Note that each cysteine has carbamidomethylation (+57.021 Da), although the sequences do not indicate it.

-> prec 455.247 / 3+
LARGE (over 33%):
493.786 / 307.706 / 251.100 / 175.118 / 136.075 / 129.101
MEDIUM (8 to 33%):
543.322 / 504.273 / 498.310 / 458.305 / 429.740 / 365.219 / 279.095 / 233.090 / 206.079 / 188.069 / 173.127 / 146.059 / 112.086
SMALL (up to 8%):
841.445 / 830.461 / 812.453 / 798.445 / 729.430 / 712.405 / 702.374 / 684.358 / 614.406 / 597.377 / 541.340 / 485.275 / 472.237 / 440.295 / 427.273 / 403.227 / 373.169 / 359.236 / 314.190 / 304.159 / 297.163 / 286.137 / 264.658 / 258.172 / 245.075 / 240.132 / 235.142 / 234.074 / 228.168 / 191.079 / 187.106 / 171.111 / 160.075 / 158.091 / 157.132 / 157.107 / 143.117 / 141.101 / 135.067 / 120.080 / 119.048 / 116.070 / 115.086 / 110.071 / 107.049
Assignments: R-17 immonium = 112.086 | Y immonium = 136.075 | internal-VA-28 = 143.117 | y1-18 = 157.107 | y1-17 = 158.091 | internal-VA = 171.111 | y1 = 175.118 | internal-VK = 228.168 | internal-ED = 245.075 | a2 = 251.100 | y4^2 = 258.172 | b2 = 279.095 | internal-DVA = 286.137 | y5^2 = 307.706 | y2-17 = 314.190 | y6^2 = 365.219 | internal-KED = 373.169 | y3-17 = 427.273 | y7^2 = 429.740 | internal-VAIR = 440.295 | internal-VKED = 472.237 | y8-17^2 = 485.275 | y8^2 = 493.786 | y4-17 = 498.310 | y9^2 = 543.322 | y5-17 = 597.377 | y5 = 614.406 | y6-17 = 712.405 | y6 = 729.430 | y7-17 = 841.445
Possible identities:
- DYVKEDVAIRR (near certain, 99%)
PTMs: none | Theoretical neutral mass: 1362.7256 Da | Intensity explained: 64% | Bonds covered: 7 of 10 | Protein: Small ribosomal subunit protein uS3 (rpsC, Q9L0D4) | Protein positions: 30-40 | Residues whose order the peaks leave open: D1-Y2, A8-R10

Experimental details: Organism of origin: Streptomyces coelicolor A3(2). YEME cultures treated with 0.25 µg/ml tetracycline for 2 h; 70S ribosomes purified by sucrose gradient, urea denatured, reduced, alkylated, trypsin digested, C18 cleaned; nanoLC C18 100 min gradient, Q Exactive HCD, label-free quantification in MaxQuant. Sample conditions: strain: A3(2); material: 70S ribosome fraction; genotype: wild type; treatment: untreated. Enzyme: trypsin. Instrument = Q Exactive; fragmentation = HCD.